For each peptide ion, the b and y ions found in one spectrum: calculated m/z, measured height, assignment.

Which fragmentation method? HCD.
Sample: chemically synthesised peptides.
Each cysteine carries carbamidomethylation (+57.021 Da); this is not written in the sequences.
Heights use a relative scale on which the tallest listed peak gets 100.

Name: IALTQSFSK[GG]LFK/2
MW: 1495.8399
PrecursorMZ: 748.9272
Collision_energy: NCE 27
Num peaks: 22
147.113 19 y1
185.128 54 b2
294.181 26 y2
298.213 25 b3
399.260 17 b4
407.265 10 y3
527.319 10 b5
549.801 11 y8++
600.325 42 y9++
649.403 11 y4
656.867 56 y10++
692.385 32 y11++
736.435 32 y5
883.504 38 y6
970.536 100 y7
1090.589 4 b9
1098.594 69 y8
1199.642 80 y9
1203.673 9 b10
1312.726 22 y10
1350.742 8 b11
1383.763 5 y11

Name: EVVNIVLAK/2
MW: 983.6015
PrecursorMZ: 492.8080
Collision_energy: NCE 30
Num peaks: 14
147.113 19 y1
218.150 33 y2
229.118 32 b2
329.218 2 y6++
331.234 46 y3
378.753 8 y7++
430.302 59 y4
442.230 2 b4
543.386 39 y5
555.314 2 b5
657.429 100 y6
756.498 89 y7
767.466 13 b7
855.566 2 y8

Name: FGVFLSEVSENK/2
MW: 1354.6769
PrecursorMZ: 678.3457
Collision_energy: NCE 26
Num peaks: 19
147.113 4 y1
205.097 42 b2
261.156 16 y2
304.166 62 b3
390.198 6 y3
451.234 15 b4
477.230 30 y4
526.767 5 y9++
564.318 11 b5
576.299 21 y5
651.350 2 b6
705.341 18 y6
780.393 3 b7
792.373 100 y7
879.461 3 b8
905.457 60 y8
1052.526 76 y9
1151.594 7 y10
1208.616 11 y11

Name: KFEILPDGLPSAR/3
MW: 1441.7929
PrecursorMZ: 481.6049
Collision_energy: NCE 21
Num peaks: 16
215.624 41 y4++
333.188 3 y3
406.717 26 y8++
422.234 1 b7++
430.241 100 y4
450.745 6 b8++
463.259 1 y9++
507.287 4 b9++
518.297 8 b4
600.346 4 y6
631.381 21 b5
715.373 3 y7
812.426 3 y8
843.461 1 b7
900.483 27 b8
1013.567 7 b9

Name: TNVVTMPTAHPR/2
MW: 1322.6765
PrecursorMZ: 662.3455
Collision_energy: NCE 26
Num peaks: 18
175.119 3 y1
216.098 49 b2
272.172 11 y2
315.166 68 b3
339.688 4 y6++
409.231 6 y3
414.235 16 b4
455.732 4 y8++
505.266 9 y9++
515.282 8 b5
554.800 14 y10++
646.323 6 b6
678.368 98 y6
809.409 33 y7
910.456 100 y8
1009.525 49 y9
1052.519 13 b10
1108.593 10 y10

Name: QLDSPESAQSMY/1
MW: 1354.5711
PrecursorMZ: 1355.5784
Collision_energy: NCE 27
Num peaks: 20
182.081 2 y1
242.150 3 b2
313.122 2 y2
357.177 5 b3
400.154 5 y3
444.209 14 b4
528.212 15 y4
541.262 4 b5
599.249 4 y5
670.304 27 b6
686.281 9 y6
757.336 18 b7
828.373 56 b8
912.377 100 y8
956.432 46 b9
999.409 20 y9
1043.464 25 b10
1114.436 4 y10
1174.505 27 b11
1227.520 2 y11